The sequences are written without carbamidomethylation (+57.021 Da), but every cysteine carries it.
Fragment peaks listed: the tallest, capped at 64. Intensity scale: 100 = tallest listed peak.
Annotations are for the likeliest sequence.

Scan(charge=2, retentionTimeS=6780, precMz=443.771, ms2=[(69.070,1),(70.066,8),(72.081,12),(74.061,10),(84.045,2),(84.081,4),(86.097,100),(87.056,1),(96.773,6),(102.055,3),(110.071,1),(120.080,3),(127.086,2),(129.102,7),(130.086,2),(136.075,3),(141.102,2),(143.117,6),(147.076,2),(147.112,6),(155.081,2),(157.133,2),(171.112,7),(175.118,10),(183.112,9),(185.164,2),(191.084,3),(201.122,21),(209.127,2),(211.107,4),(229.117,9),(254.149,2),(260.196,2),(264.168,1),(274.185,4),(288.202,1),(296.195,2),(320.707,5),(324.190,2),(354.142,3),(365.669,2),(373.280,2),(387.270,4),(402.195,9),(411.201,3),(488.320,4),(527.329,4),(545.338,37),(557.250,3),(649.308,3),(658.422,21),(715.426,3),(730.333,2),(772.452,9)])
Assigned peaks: 175.118: y1+ | 274.185: y2+ | 387.270: y3+ | 488.320: y4+ | 545.338: y5+ | 658.422: y6+ | 229.117: b2+ | 527.329: y5-H2O+ | 264.168: y5-H2O++ | 320.707: y6-H2O++ | 211.107: b2-H2O+ | 324.190: b3-H2O+ | 102.055: a1+ | 201.122: a2+ | 143.117: internal IG-CO | 171.112: internal IG | 72.081: V immonium | 74.061: T immonium | 84.045: E-H2O immonium | 86.097: L/I immonium
Candidate sequences:
- EVIGTIVR	99%
PTMs: none | Molecular formula: C39H71N11O12 | Matched intensity: 70% | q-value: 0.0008 | Residues the ladder does not order: E1-V2

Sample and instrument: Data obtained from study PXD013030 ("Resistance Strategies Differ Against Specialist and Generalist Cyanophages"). Recorded for this sample: organism: Synechococcus; treatment: cyanophage infection. Protein digestion was performed with trypsin. Which instrument and fragmentation? Q Exactive and HCD.